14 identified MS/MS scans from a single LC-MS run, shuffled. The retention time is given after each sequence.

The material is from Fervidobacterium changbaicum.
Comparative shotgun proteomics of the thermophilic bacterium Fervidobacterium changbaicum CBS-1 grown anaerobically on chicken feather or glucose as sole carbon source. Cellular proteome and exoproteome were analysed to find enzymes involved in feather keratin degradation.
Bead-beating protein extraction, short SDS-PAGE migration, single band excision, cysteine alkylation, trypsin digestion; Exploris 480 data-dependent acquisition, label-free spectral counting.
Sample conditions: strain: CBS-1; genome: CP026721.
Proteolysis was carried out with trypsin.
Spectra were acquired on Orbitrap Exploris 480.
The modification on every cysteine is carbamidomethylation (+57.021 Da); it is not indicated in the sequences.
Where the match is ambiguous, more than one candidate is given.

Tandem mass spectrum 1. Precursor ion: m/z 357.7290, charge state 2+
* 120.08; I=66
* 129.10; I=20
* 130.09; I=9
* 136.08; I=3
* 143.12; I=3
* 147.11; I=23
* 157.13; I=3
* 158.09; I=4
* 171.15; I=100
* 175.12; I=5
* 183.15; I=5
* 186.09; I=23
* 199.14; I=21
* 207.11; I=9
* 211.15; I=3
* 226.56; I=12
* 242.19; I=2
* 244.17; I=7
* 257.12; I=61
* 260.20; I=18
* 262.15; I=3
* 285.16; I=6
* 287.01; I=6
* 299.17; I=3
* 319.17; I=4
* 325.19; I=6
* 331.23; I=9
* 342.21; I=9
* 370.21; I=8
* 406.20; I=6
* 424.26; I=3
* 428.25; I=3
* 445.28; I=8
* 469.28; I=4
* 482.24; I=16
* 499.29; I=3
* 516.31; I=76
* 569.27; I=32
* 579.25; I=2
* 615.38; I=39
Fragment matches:
m/z 147.11: y(1)
m/z 260.20: y(2)
m/z 331.23: y(3)
m/z 445.28: y(4)
m/z 516.31: y(5)
m/z 615.38: y(6)
m/z 199.14: b(2)
m/z 129.10: y(1)-H2O
m/z 130.09: y(1)-NH3
m/z 428.25: y(4)-NH3
m/z 499.29: y(5)-NH3
m/z 171.15: a(2)
m/z 242.19: a(3)
m/z 158.09: AN-CO internal
m/z 186.09: AN internal
m/z 257.12: ANA internal
m/z 285.16: VAN internal
m/z 299.17: NAI internal
m/z 370.21: ANAI internal
Top hit: VVANAIK
Posterior probability: 0.99
Alternatives: none close
RT: 18.0 min

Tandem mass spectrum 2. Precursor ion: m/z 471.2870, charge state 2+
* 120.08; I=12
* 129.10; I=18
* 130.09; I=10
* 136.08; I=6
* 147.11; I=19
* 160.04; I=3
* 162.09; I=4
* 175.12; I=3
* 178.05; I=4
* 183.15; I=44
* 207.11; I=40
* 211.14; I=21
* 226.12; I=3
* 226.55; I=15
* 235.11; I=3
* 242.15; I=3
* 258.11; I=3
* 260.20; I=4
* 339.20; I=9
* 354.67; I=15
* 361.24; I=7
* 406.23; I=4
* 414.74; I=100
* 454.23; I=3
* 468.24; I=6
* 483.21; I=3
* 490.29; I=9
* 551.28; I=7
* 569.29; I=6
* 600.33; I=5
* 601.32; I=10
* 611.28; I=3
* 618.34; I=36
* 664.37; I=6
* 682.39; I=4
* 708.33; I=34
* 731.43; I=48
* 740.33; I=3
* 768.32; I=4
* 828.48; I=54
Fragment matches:
m/z 147.11: y(1)
m/z 260.20: y(2)
m/z 361.24: y(3)
m/z 490.29: y(4)
m/z 618.34: y(5)
m/z 731.43: y(6)
m/z 828.48: y(7)
m/z 414.74: y(7)^2
m/z 211.14: b(2)
m/z 129.10: y(1)-H2O
m/z 130.09: y(1)-NH3
m/z 600.33: y(5)-H2O
m/z 601.32: y(5)-NH3
m/z 406.23: y(7)-NH3^2
m/z 664.37: b(6)-H2O
m/z 183.15: a(2)
m/z 242.15: LQ internal
m/z 258.11: QE internal
m/z 339.20: PLQ internal
m/z 468.24: PLQE internal
m/z 569.29: PLQET internal
Top hit: IPLQETLK
Posterior probability: 0.99
Alternatives: none close
RT: 44.1 min

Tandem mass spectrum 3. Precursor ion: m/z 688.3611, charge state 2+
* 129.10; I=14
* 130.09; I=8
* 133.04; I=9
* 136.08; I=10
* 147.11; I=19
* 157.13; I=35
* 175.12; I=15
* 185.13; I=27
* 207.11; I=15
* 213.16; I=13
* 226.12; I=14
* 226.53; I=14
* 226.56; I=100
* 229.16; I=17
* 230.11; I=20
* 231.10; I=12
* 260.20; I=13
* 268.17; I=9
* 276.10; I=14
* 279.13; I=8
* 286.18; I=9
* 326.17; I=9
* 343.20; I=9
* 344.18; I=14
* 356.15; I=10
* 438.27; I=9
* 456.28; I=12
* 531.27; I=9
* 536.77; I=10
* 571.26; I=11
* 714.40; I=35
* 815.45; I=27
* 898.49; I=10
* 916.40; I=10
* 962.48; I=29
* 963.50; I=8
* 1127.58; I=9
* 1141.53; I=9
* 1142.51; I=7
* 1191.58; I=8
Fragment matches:
m/z 147.11: y(1)
m/z 260.20: y(2)
m/z 714.40: y(6)
m/z 815.45: y(7)
m/z 962.48: y(8)
m/z 185.13: b(2)
m/z 286.18: b(3)
m/z 129.10: y(1)-H2O
m/z 130.09: y(1)-NH3
m/z 898.49: y(8)-CH4SO
m/z 536.77: y(9)-H2O^2
m/z 268.17: b(3)-H2O
m/z 157.13: a(2)
m/z 343.20: LTQ internal
m/z 356.15: PEE internal
Top hit: ALTQM[+15.9949]TPEEVIK
Posterior probability: 0.99
Alternatives: none close
RT: 46.1 min

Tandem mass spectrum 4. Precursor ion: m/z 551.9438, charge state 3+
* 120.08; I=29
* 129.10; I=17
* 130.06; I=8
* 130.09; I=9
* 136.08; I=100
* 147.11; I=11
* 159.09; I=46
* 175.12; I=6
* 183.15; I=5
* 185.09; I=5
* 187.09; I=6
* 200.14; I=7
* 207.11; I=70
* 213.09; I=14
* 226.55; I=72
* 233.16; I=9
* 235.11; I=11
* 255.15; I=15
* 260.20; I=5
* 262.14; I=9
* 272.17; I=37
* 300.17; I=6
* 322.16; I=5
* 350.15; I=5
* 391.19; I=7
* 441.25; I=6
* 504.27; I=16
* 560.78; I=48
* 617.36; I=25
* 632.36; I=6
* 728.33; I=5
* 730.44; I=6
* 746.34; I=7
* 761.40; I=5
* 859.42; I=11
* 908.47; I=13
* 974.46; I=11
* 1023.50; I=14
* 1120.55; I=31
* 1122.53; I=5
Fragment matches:
m/z 147.11: y(1)
m/z 262.14: y(2)
m/z 504.27: y(4)
m/z 632.36: y(5)
m/z 761.40: y(6)
m/z 908.47: y(7)
m/z 1023.50: y(8)
m/z 1120.55: y(9)
m/z 560.78: y(9)^2
m/z 235.11: b(2)
m/z 746.34: b(6)
m/z 129.10: y(1)-H2O
m/z 130.09: y(1)-NH3
m/z 728.33: b(6)-H2O
m/z 207.11: a(2)
m/z 185.09: PD-CO internal
m/z 213.09: PD internal
m/z 272.17: WL-CO internal
m/z 300.17: WL internal
m/z 322.16: YW-CO internal
m/z 350.15: YW internal
m/z 120.08: immonium F
m/z 136.08: immonium Y
m/z 159.09: immonium W
Top hit: AYWLPDFEKEIDK
Posterior probability: 0.99
Alternatives: none close
RT: 82.1 min

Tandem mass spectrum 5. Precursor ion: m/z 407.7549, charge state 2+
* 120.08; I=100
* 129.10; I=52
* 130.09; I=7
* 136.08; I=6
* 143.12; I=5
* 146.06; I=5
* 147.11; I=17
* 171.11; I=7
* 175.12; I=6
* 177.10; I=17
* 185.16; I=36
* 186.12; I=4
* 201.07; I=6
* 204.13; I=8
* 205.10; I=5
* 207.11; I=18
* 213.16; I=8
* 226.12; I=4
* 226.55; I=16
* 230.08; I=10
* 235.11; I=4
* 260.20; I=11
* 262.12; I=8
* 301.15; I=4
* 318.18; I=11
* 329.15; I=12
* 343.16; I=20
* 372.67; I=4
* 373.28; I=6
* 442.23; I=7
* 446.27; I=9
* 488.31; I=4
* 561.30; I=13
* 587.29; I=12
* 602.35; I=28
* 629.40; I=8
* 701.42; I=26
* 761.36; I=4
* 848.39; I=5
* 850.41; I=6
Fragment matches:
m/z 147.11: y(1)
m/z 260.20: y(2)
m/z 373.28: y(3)
m/z 488.31: y(4)
m/z 602.35: y(5)
m/z 701.42: y(6)
m/z 213.16: b(2)
m/z 442.23: b(4)
m/z 129.10: y(1)-H2O
m/z 130.09: y(1)-NH3
m/z 185.16: a(2)
m/z 329.15: VND internal
m/z 343.16: NDI internal
Top hit: IVNDILK
Posterior probability: 0.99
Alternatives: none close
RT: 42.9 min

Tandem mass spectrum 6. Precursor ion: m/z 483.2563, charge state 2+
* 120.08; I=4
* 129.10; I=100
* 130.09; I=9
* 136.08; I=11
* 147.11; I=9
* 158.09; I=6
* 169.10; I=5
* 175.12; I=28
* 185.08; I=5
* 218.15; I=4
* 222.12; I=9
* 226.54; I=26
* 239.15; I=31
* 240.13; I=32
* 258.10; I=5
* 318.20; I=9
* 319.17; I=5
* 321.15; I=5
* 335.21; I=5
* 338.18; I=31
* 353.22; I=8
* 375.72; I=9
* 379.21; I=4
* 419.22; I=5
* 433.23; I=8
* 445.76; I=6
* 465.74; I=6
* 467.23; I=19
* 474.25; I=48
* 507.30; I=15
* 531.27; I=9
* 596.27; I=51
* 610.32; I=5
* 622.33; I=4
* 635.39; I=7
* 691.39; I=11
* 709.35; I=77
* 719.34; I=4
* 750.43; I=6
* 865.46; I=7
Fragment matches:
m/z 175.12: y(1)
m/z 338.18: y(2)
m/z 467.23: y(3)
m/z 596.27: y(4)
m/z 709.35: y(5)
m/z 419.22: y(6)^2
m/z 158.09: y(1)-NH3
m/z 321.15: y(2)-NH3
m/z 239.15: b(2)-H2O
m/z 240.13: b(2)-NH3
m/z 353.22: b(3)-NH3
m/z 610.32: b(5)-H2O
m/z 474.25: p-H2O^2
m/z 136.08: immonium Y
Top hit: QKIEEYR
Posterior probability: 0.99
Alternatives: none close
RT: 15.1 min

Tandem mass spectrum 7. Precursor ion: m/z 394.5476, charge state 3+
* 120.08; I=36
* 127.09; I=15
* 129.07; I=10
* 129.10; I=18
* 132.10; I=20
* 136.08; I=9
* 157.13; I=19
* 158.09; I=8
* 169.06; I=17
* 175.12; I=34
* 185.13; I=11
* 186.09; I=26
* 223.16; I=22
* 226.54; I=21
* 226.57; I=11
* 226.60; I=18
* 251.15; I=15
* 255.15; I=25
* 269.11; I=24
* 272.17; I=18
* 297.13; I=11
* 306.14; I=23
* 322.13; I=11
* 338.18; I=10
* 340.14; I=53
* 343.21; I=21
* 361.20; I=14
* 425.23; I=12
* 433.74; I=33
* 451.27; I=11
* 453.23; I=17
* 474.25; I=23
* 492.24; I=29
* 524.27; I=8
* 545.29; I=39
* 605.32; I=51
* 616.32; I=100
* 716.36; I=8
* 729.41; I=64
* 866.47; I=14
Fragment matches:
m/z 175.12: y(1)
m/z 272.17: y(2)
m/z 343.21: y(3)
m/z 474.25: y(4)
m/z 545.29: y(5)
m/z 616.32: y(6)
m/z 729.41: y(7)
m/z 866.47: y(8)
m/z 433.74: y(8)^2
m/z 185.13: b(2)
m/z 453.23: b(4)
m/z 158.09: y(1)-NH3
m/z 255.15: y(2)-NH3
m/z 157.13: a(2)
m/z 425.23: a(4)
m/z 223.16: HI-CO internal
m/z 251.15: HI internal
m/z 269.11: MH internal
m/z 340.14: AMH internal
Top hit: IAMHIAAMAPR
Posterior probability: 0.99
Alternatives: none close
RT: 45.3 min

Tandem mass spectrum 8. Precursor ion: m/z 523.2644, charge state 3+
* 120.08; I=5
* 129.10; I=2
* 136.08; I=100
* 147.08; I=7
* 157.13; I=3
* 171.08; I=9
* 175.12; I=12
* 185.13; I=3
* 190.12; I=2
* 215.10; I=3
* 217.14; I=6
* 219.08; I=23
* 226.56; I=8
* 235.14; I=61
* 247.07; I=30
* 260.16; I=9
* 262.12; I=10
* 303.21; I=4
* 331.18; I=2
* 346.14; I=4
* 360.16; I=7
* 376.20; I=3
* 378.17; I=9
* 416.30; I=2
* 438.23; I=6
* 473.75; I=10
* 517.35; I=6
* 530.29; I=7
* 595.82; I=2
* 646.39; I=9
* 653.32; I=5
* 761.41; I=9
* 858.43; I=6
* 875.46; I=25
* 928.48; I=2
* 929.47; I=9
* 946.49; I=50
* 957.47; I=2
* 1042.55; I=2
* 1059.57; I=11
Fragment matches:
m/z 175.12: y(1)
m/z 303.21: y(2)
m/z 416.30: y(3)
m/z 517.35: y(4)
m/z 646.39: y(5)
m/z 761.41: y(6)
m/z 875.46: y(7)
m/z 438.23: y(7)^2
m/z 946.49: y(8)
m/z 473.75: y(8)^2
m/z 1059.57: y(9)
m/z 530.29: y(9)^2
m/z 595.82: y(10)^2
m/z 653.32: y(11)^2
m/z 378.17: b(3)
m/z 858.43: y(7)-NH3
m/z 928.48: y(8)-H2O
m/z 929.47: y(8)-NH3
m/z 1042.55: y(9)-NH3
m/z 360.16: b(3)-H2O
m/z 235.14: a(2)
m/z 157.13: IA-CO internal
m/z 185.13: IA internal
m/z 215.10: VD internal
m/z 219.08: DM-CO internal
m/z 247.07: DM internal
m/z 346.14: VDM internal
m/z 136.08: immonium Y
Top hit: YVDMIANDETIKR
Posterior probability: 0.99
Alternatives: none close
RT: 44.5 min

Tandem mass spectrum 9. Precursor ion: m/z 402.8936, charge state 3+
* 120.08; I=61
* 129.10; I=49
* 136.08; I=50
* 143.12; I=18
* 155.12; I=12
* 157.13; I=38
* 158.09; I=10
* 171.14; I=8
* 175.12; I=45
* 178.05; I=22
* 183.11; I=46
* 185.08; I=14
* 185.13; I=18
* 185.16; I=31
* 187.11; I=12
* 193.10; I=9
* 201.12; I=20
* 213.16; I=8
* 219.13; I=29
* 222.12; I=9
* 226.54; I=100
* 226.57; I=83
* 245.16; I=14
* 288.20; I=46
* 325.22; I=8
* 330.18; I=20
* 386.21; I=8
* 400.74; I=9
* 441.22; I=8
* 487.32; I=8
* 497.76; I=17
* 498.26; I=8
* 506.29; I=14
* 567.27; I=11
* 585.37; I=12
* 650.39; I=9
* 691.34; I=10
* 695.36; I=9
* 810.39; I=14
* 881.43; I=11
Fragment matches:
m/z 175.12: y(1)
m/z 567.27: y(4)
m/z 695.36: y(5)
m/z 810.39: y(6)
m/z 881.43: y(7)
m/z 441.22: y(7)^2
m/z 497.76: y(8)^2
m/z 213.16: b(2)
m/z 158.09: y(1)-NH3
m/z 185.16: a(2)
m/z 120.08: immonium F
Top hit: LVLADKNFMR
Posterior probability: 0.99
Alternatives: none close
RT: 50.7 min

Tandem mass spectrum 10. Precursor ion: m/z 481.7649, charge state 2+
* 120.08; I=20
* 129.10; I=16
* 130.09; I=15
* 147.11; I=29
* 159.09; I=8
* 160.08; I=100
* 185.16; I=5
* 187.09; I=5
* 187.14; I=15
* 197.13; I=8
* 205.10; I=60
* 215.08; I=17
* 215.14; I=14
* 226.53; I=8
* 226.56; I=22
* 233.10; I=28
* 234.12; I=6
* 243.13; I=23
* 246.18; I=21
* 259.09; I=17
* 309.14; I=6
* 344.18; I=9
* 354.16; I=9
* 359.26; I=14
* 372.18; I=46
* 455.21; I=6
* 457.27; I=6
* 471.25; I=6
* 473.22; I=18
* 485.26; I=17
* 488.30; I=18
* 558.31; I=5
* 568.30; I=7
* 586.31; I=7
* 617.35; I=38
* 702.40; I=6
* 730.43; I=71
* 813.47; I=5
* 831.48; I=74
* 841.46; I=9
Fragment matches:
m/z 147.11: y(1)
m/z 246.18: y(2)
m/z 359.26: y(3)
m/z 488.30: y(4)
m/z 617.35: y(5)
m/z 730.43: y(6)
m/z 831.48: y(7)
m/z 233.10: b(2)
m/z 129.10: y(1)-H2O
m/z 130.09: y(1)-NH3
m/z 813.47: y(7)-H2O
m/z 215.08: b(2)-H2O
m/z 205.10: a(2)
m/z 187.14: TL-CO internal
m/z 197.13: TL-H2O internal
m/z 215.14: TL internal
m/z 243.13: LE internal
m/z 259.09: EE internal
m/z 344.18: TLE internal
m/z 354.16: LEE-H2O internal
m/z 372.18: LEE internal
m/z 471.25: EELV internal
m/z 473.22: TLEE internal
m/z 485.26: LEEL internal
Top hit: MTLEELVK
Posterior probability: 0.99
Alternatives: none close
RT: 68.6 min

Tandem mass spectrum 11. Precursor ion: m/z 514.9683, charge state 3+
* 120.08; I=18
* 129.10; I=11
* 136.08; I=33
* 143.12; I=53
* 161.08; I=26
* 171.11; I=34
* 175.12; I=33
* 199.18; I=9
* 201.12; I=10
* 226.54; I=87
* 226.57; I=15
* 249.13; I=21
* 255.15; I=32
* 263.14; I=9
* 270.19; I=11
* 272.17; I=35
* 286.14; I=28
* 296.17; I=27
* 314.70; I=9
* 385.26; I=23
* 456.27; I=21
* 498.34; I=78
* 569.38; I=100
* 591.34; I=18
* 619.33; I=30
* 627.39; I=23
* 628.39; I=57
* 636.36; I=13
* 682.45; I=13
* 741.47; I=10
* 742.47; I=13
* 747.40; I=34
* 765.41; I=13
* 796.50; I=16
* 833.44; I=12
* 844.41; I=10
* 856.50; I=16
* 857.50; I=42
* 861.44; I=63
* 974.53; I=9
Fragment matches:
m/z 175.12: y(1)
m/z 272.17: y(2)
m/z 385.26: y(3)
m/z 498.34: y(4)
m/z 569.38: y(5)
m/z 682.45: y(6)
m/z 796.50: y(7)
m/z 270.19: b(2)
m/z 456.27: b(3)
m/z 619.33: b(4)
m/z 747.40: b(5)
m/z 861.44: b(6)
m/z 974.53: b(7)
m/z 636.36: b(10)^2
m/z 255.15: y(2)-NH3
m/z 844.41: b(6)-NH3
m/z 591.34: a(4)
m/z 833.44: a(6)
m/z 136.08: immonium Y
Top hit: RLWYQNLALIPR
Posterior probability: 0.99
Alternatives: none close
RT: 80.5 min

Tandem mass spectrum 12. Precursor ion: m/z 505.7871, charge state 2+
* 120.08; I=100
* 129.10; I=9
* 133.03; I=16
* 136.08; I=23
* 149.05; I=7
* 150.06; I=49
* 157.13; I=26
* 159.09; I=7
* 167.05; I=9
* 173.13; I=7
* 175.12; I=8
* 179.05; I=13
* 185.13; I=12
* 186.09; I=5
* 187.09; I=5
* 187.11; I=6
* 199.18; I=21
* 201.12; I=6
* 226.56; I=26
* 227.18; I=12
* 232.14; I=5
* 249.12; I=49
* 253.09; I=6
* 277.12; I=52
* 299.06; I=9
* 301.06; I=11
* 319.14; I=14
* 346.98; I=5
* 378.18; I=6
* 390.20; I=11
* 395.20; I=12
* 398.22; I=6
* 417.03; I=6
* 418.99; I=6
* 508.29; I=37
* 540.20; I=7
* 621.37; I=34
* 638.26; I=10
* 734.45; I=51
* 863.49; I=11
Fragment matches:
m/z 175.12: y(1)
m/z 232.14: y(2)
m/z 395.20: y(3)
m/z 508.29: y(4)
m/z 621.37: y(5)
m/z 734.45: y(6)
m/z 863.49: y(7)
m/z 277.12: b(2)
m/z 390.20: b(3)
m/z 378.18: y(3)-NH3
m/z 249.12: a(2)
m/z 199.18: LI-CO internal
m/z 227.18: LI internal
m/z 120.08: immonium F
m/z 136.08: immonium Y
Top hit: FELIIYGR
Posterior probability: 0.99
Alternatives: none close
RT: 77.9 min

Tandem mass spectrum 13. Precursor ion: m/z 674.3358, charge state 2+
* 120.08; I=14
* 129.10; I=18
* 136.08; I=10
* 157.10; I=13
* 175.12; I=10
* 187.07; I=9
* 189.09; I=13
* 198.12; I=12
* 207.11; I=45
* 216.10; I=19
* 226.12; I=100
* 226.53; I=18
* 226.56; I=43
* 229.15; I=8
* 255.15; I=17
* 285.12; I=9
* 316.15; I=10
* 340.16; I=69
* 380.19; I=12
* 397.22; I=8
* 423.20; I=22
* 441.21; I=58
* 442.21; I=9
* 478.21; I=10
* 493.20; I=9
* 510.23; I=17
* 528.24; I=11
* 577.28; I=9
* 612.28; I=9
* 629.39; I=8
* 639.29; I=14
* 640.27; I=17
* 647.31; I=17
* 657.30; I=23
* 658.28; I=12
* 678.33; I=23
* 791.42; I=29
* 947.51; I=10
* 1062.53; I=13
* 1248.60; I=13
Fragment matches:
m/z 478.21: y(4)
m/z 577.28: y(5)
m/z 678.33: y(6)
m/z 791.42: y(7)
m/z 947.51: y(9)
m/z 1062.53: y(10)
m/z 1248.60: y(12)
m/z 157.10: b(2)
m/z 129.10: a(2)
Top hit: VGEDGVITVEDSK
Posterior probability: 0.99
Alternatives: none close
RT: 42.5 min

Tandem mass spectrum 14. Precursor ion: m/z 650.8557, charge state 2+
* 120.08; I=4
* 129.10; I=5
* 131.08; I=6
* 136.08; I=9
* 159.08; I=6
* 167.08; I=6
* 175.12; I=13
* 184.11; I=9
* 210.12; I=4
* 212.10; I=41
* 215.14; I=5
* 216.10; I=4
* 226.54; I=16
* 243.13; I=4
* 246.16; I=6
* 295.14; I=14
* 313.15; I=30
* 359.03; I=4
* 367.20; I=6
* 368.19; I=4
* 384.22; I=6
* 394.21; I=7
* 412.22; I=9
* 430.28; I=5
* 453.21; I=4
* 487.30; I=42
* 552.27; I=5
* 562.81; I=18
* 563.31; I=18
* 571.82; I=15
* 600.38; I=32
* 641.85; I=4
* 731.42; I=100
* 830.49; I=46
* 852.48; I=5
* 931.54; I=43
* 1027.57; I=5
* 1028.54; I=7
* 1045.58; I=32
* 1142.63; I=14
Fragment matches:
m/z 175.12: y(1)
m/z 246.16: y(2)
m/z 430.28: y(4)
m/z 487.30: y(5)
m/z 600.38: y(6)
m/z 731.42: y(7)
m/z 830.49: y(8)
m/z 931.54: y(9)
m/z 1045.58: y(10)
m/z 1142.63: y(11)
m/z 571.82: y(11)^2
m/z 159.08: b(2)
m/z 1027.57: y(10)-H2O
m/z 1028.54: y(10)-NH3
m/z 562.81: y(11)-H2O^2
m/z 563.31: y(11)-NH3^2
m/z 453.21: b(5)-H2O
m/z 131.08: a(2)
m/z 641.85: p-H2O^2
m/z 184.11: PN-CO internal
m/z 212.10: PN internal
m/z 216.10: NT internal
m/z 295.14: TPN-H2O internal
m/z 313.15: TPN internal
m/z 412.22: PNTV internal
Top hit: GTPNTVMLGAIAR
Posterior probability: 0.99
Alternatives: none close
RT: 62.7 min